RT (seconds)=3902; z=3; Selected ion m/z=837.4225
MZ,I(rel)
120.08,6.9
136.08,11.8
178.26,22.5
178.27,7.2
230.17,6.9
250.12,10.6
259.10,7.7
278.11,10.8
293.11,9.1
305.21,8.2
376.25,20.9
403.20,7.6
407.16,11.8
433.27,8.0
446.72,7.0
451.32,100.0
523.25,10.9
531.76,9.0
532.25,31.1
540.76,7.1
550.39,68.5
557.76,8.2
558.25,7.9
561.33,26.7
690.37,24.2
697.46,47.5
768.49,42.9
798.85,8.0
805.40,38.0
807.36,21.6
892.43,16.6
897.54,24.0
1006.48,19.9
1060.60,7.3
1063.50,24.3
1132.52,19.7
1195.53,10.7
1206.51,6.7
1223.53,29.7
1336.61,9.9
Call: [+304.2071]-AGQEDSNGC[+57.0215]INYEAFVK[+304.2071]
Confidence: confident, 99%
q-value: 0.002; Peptide ends: one end was not made by the enzyme; Residues the ladder does not order: none
Fragment ions: imm(F) = 120.08 | imm(Y) = 136.08 | internal-NY-CO = 250.12 | internal-SNG = 259.10 | internal-NY = 278.11 | internal-YE = 293.11 | cleaved tag = 305.21 | b1 = 376.25 | internal-NYE = 407.16 | b2 = 433.27 | y1 = 451.32 | y2 = 550.39 | b3 = 561.33 | b4 = 690.37 | y3 = 697.46 | y4 = 768.49 | b5 = 805.40 | b6 = 892.43 | y5 = 897.54 | b7 = 1006.48 | y6 = 1060.60 | b8 = 1063.50 | a9 = 1195.53 | b9-NH3 = 1206.51 | b9 = 1223.53 | b10 = 1336.61

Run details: Source species: Mus musculus. Conditions of this sample: material: heart. Proteins were proteolysed with trypsin. The mass spectrometer used was Orbitrap Fusion Lumos, with HCD as the fragmentation method.